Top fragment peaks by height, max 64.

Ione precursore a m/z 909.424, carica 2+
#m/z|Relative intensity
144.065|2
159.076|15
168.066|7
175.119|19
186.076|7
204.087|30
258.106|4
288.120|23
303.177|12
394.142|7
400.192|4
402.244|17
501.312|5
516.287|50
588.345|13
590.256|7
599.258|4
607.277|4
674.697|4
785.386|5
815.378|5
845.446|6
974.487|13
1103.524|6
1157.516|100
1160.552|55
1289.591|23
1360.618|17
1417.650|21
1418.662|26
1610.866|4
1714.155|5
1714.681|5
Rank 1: SAELGAEGEEQESVVQR (90%)
PTMs: none | Calculated mass: 1816.8439 Da | Bonds covered: 14 of 16 | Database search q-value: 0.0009 | Protein's organism: Rattus norvegicus | Precursor neutral mass: 1816.833 Da | Order not fixed by the main ion series: S1-A2, Q11-E12
Peak identities: 175.119 y1 | 303.177 y2 | 402.244 y3 | 501.312 y4 | 588.345 y5 | 845.446 y7 | 974.487 y8 | 1103.524 y9 | 1160.552 y10 | 1289.591 y11 | 1360.618 y12 | 1417.650 y13 | 159.076 b2 | 288.120 b3 | 258.106 int EQ | 1418.662 y13 isotope

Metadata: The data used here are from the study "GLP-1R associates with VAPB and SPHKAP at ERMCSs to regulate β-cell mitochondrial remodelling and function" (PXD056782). The sample was sourced from Rattus norvegicus. Sample conditions: material: beta cell line (insulinoma cells); extract: anti-FLAG co-immunoprecipitate, on-bead tryptic digest. The protease here was trypsin. The fragmentation method was HCD, and the measurements were made on Q Exactive.